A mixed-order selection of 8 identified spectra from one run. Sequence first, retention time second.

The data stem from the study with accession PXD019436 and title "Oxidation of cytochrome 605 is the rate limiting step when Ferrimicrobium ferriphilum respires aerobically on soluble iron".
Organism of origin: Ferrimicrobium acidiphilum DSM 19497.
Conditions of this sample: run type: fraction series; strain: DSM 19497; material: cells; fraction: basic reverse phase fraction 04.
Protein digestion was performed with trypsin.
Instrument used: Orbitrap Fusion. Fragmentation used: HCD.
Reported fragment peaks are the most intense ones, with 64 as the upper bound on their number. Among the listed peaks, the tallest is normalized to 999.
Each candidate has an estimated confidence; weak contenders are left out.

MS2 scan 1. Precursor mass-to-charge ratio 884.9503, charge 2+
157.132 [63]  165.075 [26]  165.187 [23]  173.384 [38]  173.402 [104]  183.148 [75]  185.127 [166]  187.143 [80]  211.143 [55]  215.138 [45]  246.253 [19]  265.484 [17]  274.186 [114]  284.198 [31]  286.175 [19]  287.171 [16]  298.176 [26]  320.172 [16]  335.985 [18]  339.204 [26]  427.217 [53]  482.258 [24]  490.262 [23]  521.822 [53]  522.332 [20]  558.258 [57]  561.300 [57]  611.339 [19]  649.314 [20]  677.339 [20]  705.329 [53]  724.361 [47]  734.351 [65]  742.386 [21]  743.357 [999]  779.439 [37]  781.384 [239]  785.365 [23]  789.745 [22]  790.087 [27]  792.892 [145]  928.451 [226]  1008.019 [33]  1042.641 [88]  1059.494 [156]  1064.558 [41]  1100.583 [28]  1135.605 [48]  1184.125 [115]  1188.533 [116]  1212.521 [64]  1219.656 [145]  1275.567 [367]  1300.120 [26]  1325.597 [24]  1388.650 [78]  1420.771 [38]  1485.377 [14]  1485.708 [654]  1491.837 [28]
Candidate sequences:
  ALVPLSEMFGYATDVR 0.99
Peak assignments:
y2 274.186
y4 490.262
y5 561.300
y6 724.361
y7 781.384
y8 928.451
y9 1059.494
y10 1188.533
y11 1275.567
y12 1388.650
y13 1485.708
y13^2 743.357
y14^2 792.892
b2 185.127
b3 284.198
y13-H2O^2 734.351
a2 157.132
internal PL-CO 183.148
internal PL 211.143
internal PLS 298.176
internal PLSE 427.217
internal PLSEM 558.258
internal PLSEMF 705.329
Elution time: 45.0 minutes

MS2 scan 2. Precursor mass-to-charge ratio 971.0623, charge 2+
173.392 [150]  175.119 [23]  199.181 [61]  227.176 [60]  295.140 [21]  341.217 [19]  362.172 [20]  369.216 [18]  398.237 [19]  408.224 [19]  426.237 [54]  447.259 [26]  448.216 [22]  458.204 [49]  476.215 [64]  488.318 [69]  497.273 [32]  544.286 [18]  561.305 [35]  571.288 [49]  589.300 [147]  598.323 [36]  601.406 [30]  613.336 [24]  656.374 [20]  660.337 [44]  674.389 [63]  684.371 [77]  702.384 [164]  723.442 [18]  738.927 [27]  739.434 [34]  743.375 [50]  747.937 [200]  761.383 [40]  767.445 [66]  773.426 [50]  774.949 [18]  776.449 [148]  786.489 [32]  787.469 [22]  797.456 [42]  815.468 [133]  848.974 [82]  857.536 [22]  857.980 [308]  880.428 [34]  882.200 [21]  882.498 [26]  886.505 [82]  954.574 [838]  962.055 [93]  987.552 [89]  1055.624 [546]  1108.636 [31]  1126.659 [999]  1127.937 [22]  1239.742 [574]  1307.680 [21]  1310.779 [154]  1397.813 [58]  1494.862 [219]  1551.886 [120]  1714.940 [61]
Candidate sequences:
  LIYGPSAIATPANAITVLR 0.99
Peak assignments:
y1 175.119
y4 488.318
y5 601.406
y7 786.489
y9 954.574
y10 1055.624
y11 1126.659
y12 1239.742
y13 1310.779
y14 1397.813
y15 1494.862
y15^2 747.937
y16 1551.886
y16^2 776.449
y17 1714.940
y17^2 857.980
b2 227.176
b4 447.259
b7 702.384
b8 815.468
b9 886.505
b10 987.552
y15-H2O^2 738.927
y16-H2O^2 767.445
y17-H2O^2 848.974
b6-H2O 613.336
b7-H2O 684.371
b8-H2O 797.456
a2 199.181
a7 674.389
a8 787.469
prec-H2O^2 962.055
internal PSAI 369.216
y15-H2O^2 iso1 739.434
Elution time: 41.5 minutes

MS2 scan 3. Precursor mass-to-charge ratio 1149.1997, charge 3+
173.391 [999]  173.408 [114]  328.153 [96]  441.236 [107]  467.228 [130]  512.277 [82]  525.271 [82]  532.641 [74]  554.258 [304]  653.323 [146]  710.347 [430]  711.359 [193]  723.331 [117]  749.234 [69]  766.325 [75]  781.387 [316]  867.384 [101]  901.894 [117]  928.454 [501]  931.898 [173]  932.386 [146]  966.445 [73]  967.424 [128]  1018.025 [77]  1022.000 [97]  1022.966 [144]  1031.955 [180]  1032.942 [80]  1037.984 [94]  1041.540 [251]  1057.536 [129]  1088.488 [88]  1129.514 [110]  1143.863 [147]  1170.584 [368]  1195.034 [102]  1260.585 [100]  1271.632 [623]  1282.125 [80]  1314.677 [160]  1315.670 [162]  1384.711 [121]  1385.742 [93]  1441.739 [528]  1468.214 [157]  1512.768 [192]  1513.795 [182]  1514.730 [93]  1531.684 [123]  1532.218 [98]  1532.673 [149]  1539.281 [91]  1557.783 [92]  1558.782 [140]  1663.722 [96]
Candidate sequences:
  AMGASWNYSHPSEIMAEAAGLTEIFAGVSYER 0.99
Peak assignments:
y3 467.228
y4 554.258
y5 653.323
y6 710.347
y7 781.387
y8 928.454
y9 1041.540
y10 1170.584
y11 1271.632
y12 1384.711
y13 1441.739
y14 1512.768
y27^2 1514.730
b14 1531.684
b14^2 766.325
b16^2 867.384
b17^2 931.898
b18^2 967.424
b22-H2O^2 1129.514
Elution time: 50.4 minutes

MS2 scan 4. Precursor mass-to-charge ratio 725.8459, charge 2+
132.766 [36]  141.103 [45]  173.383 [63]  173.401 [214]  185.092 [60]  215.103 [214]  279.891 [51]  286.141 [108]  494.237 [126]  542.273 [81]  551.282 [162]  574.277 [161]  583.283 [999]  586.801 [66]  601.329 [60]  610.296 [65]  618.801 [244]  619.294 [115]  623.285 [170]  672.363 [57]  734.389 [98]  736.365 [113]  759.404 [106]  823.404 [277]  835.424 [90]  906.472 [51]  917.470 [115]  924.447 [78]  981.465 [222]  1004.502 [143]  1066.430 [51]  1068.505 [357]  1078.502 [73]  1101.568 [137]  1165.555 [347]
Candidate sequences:
  VDAPSGTSLETAM[Oxidation]R 0.99
Peak assignments:
y4 494.237
y5 623.285
y6 736.365
y7 823.404
y8 924.447
y9 981.465
y10 1068.505
y11 1165.555
y11^2 583.283
y12^2 618.801
b2 215.103
b3 286.141
y7-CH4SO 759.404
y9-CH4SO 917.470
y10-CH4SO 1004.502
y11-CH4SO^2 551.282
y11-H2O^2 574.277
y12-CH4SO^2 586.801
internal PS 185.092
Elution time: 24.0 minutes

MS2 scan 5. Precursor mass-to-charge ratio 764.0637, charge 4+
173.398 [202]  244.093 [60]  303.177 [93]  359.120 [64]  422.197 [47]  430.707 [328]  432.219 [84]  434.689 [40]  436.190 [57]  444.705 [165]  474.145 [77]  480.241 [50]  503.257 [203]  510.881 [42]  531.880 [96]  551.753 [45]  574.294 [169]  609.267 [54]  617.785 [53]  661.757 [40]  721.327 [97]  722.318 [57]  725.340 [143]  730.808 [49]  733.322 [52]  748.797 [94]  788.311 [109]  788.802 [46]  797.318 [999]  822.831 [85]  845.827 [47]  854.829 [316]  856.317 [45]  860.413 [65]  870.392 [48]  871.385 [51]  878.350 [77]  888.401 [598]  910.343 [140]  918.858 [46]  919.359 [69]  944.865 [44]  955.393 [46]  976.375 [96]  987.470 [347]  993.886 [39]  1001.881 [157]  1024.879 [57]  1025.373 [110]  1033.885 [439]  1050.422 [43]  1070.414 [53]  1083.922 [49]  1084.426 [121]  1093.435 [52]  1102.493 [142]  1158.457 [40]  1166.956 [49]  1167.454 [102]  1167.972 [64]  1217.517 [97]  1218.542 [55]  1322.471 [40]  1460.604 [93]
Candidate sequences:
  VTIHC[Carbamidomethyl]NYVDDQDPSSHDDSM[Oxidation]M[Oxidation]AAEQR 0.99
Peak assignments:
y2 303.177
y3 432.219
y4 503.257
y5 574.294
y6 721.327
y7^2 434.689
y8 955.393
y9 1070.414
y11^2 661.757
y13^2 748.797
y14^2 797.318
y14^3 531.880
y15^2 854.829
y16^2 918.858
y17^2 976.375
y18^2 1033.885
b6 725.340
b7 888.401
b7^2 444.705
b8 987.470
b9 1102.493
b9^2 551.753
b10 1217.517
b10^2 609.267
b12 1460.604
b12^2 730.808
b19^2 1093.435
b20^2 1166.956
y14-H2O^2 788.311
y14-NH3^2 788.802
y15-CH4SO^2 822.831
y15-H2O^2 845.827
y16-NH3^2 910.343
y18-CH4SO^2 1001.881
y18-H2O^2 1024.879
y18-NH3^2 1025.373
b7-H2O 870.392
b7-NH3 871.385
b7-NH3^2 436.190
b19-H2O^2 1084.426
a7 860.413
internal DQ 244.093
internal DDQ 359.120
internal DDQD 474.145
y16^2 iso1 919.359
b20^2 iso1 1167.454
Elution time: 23.1 minutes

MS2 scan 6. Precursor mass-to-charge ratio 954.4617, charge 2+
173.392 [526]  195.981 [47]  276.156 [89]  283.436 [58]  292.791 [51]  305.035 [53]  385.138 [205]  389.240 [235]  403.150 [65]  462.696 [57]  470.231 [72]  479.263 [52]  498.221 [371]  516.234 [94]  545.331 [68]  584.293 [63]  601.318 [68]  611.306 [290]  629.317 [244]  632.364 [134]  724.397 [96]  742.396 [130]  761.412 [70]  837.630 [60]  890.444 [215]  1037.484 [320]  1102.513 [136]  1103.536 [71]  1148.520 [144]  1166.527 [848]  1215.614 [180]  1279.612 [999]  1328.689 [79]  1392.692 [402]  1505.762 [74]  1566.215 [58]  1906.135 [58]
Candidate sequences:
  EGTDLLLEM[Oxidation]EESGVIEK 0.99
Peak assignments:
y2 276.156
y3 389.240
y5 545.331
y6 632.364
y7 761.412
y8 890.444
y9 1037.484
y10 1166.527
y11 1279.612
y12 1392.692
y13 1505.762
b4 403.150
b5 516.234
b6 629.317
b7 742.396
y10-H2O 1148.520
y11-CH4SO 1215.614
y12-CH4SO 1328.689
b4-H2O 385.138
b5-H2O 498.221
b6-H2O 611.306
b7-H2O 724.397
a6 601.318
Elution time: 35.2 minutes

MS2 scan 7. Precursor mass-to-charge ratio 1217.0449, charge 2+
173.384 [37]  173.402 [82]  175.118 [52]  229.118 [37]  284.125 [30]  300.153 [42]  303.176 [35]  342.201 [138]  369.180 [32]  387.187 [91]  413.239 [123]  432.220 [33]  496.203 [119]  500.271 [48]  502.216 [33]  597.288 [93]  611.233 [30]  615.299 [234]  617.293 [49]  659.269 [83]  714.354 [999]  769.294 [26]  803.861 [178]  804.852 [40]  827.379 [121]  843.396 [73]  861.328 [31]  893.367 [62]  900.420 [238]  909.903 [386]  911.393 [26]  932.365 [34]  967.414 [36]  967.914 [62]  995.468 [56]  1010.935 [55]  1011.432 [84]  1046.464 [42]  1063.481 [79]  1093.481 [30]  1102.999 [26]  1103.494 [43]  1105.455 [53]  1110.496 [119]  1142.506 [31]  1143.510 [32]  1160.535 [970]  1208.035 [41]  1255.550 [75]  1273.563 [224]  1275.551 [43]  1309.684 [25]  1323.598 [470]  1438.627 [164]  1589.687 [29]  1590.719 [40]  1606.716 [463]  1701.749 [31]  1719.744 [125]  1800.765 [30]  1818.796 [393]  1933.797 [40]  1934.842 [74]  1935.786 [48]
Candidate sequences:
  LDIASDPDPADYPYGEPGQEQR 0.99
Peak assignments:
y1 175.118
y2 303.176
y3 432.220
y6 714.354
y7 843.396
y8 900.420
y9 1063.481
y10 1160.535
y11 1323.598
y12 1438.627
y14 1606.716
y14^2 803.861
y16 1818.796
y16^2 909.903
y17^2 967.414
y18^2 1010.935
y20^2 1102.999
b2 229.118
b3 342.201
b4 413.239
b5 500.271
b6 615.299
b8 827.379
b10 995.468
b11 1110.496
b12 1273.563
b16 1719.744
y10-NH3 1143.510
y14-NH3 1589.687
b6-H2O 597.288
b12-H2O 1255.550
prec-H2O^2 1208.035
internal DPA 284.125
internal DIA 300.153
internal DIAS 387.187
internal PDPAD 496.203
internal PDPADY 659.269
y17^2 iso1 967.914
y18^2 iso1 1011.432
y20^2 iso1 1103.494
Elution time: 33.1 minutes

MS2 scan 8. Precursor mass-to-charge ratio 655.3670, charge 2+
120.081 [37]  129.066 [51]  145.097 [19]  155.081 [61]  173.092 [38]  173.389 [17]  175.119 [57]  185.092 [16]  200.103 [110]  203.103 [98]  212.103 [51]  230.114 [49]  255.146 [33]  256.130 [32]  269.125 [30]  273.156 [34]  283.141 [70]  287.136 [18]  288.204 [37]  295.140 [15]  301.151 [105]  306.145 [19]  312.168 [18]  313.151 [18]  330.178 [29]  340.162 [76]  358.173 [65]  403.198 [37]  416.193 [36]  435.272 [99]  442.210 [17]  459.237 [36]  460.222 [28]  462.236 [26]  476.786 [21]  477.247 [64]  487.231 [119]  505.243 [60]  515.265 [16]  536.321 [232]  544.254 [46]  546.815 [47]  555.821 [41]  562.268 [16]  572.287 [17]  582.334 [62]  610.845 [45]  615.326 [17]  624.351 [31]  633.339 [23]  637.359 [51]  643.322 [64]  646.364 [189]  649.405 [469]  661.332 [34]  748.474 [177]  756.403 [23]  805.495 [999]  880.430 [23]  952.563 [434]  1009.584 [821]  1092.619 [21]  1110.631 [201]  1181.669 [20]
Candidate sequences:
  AGATGFGVLTFIR 0.99
Peak assignments:
y1 175.119
y2 288.204
y3 435.272
y4 536.321
y5 649.405
y6 748.474
y7 805.495
y8 952.563
y8^2 476.786
y9 1009.584
y10 1110.631
y10^2 555.821
y11 1181.669
b2 129.066
b3 200.103
b4 301.151
b5 358.173
b6 505.243
b7 562.268
b8 661.332
y10-H2O 1092.619
y10-H2O^2 546.815
y11-H2O^2 582.334
y12-H2O^2 610.845
b4-H2O 283.141
b5-H2O 340.162
b6-H2O 487.231
b7-H2O 544.254
b8-H2O 643.322
b9-H2O 756.403
a4 273.156
a5 330.178
a6 477.247
a8 633.339
prec-H2O^2 646.364
internal AT-CO 145.097
internal AT-H2O 155.081
internal AT 173.092
internal GAT-H2O 212.103
internal GAT 230.114
internal GATG 287.136
internal TGF 306.145
imm(F) 120.081
Elution time: 42.5 minutes